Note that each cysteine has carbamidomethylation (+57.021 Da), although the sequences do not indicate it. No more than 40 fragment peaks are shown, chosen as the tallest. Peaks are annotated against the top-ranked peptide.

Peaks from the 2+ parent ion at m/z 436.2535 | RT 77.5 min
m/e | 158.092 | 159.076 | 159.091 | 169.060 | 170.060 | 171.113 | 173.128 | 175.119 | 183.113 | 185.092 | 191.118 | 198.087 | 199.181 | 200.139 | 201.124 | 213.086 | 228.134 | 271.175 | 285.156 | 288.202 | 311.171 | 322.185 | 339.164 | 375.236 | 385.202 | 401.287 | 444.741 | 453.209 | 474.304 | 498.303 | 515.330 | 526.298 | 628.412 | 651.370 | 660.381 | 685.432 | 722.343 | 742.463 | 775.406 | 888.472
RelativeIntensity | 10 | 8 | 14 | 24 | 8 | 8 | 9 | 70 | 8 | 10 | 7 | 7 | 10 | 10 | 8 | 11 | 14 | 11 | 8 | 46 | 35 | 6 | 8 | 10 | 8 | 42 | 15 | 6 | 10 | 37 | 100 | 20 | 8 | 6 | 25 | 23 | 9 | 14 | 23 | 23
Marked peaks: y1 +R at 175.119 | y2 +L at 288.202 | y3 +L at 401.287 | y4 +N at 515.330 | y5 +L at 628.412 | y6 +G at 685.432 | y7 +G at 742.463 | y1-17 at 158.092 | y2-17 at 271.175 | y4-17 at 498.303 | b2-18 at 169.060 | b4-18 at 339.164 | b5-18 at 453.209 | a2 at 159.076 | int. GL at 171.113 | int. LN-28 at 200.139 | int. LN at 228.134 | int. GLN at 285.156
Leading candidate: EGGLNLLR, firm
Chemical formula: C37H66N12O12; Precursor mass error: +0.2 ppm; Share of listed intensity explained: 61%; Bonds covered: 7 of 7; From protein: Poly(3-hydroxyalkanoate) polymerase family protein (SPO0112, Q5LWS0); Taxon: Ruegeria pomeroyi; Precursor neutral mass: 870.492 Da; Order taken from the database: none

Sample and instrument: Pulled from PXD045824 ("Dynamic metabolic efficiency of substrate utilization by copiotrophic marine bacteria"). Species listed for the study: Alteromonas macleodii and Ruegeria pomeroyi DSS-3. Conditions of this sample: strain: DSS-3; material: cells; medium: acetate. Digested with trypsin. Note that the instrument was Orbitrap Fusion.